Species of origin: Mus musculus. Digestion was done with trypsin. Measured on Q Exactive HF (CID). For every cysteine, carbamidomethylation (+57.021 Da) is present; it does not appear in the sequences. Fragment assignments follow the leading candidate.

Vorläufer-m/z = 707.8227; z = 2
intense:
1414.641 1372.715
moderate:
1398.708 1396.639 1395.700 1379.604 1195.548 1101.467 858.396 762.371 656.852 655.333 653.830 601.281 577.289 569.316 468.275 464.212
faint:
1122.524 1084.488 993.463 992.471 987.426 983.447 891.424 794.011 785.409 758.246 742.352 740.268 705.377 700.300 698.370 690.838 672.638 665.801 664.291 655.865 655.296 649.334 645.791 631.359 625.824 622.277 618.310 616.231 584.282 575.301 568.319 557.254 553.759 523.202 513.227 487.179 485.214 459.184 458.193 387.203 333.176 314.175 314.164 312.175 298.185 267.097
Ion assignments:
312.175,y2
314.175,b3
468.275,y4
485.214,y8-18(2+)
557.254,b5
569.316,y5
698.370,y6
858.396,y7
987.426,y8
1101.467,y9
1414.641,prec
Peptide call: VDVNECETGVHR (confident, 99%)
Monoisotopic mass: 1413.6307 Da
Precursor error: +0.1 ppm
Share of listed intensity explained: 37%
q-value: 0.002
Protein match: Fibulin-2 (Fbln2, P37889)
Location: 894-905
Protein's organism: Mus musculus
Measured neutral mass: 1413.631 Da
Order taken from the database: V1-V3, G9-V10, H11-R12